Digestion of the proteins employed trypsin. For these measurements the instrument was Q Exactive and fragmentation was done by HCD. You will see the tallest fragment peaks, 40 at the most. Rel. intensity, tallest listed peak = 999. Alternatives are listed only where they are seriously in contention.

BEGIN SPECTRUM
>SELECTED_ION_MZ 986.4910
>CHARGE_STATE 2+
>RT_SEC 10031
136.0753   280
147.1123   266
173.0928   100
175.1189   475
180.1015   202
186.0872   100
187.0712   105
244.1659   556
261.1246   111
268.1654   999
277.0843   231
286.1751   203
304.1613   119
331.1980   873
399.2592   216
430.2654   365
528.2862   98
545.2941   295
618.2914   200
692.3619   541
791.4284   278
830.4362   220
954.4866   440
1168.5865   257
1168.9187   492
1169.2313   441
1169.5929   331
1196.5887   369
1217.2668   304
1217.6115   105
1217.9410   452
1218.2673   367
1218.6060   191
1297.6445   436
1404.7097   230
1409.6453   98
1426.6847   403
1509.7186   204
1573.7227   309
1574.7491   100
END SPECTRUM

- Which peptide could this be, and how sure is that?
  ATLLM[Oxidation]ETNQYVFDVSPK
Est. probability: 99%
Alternative assignments: none found

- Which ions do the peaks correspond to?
  136.08 = Imm-Y | 147.11 = y1 | 173.09 = b2 | 244.17 = y2 | 261.12 = int(LM[Oxidation]) | 268.17 = b3-H2O | 277.08 = int(M[Oxidation]E) | 286.18 = b3 | 331.20 = y3 | 399.26 = b4 | 430.27 = y4 | 528.29 = b5-H2O | 545.29 = y5 | 692.36 = y6 | 791.43 = y7 | 954.49 = y8 | 1196.59 = y10 | 1297.64 = y11 | 1409.65 = y12-NH3 | 1426.68 = y12 | 1509.72 = y13-CH4SO | 1573.72 = y13

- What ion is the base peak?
  m/z 268.1654, ion b3-H2O, the first 3 residues (ATL), charge 1+ after loss of water.

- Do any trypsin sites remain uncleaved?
  No.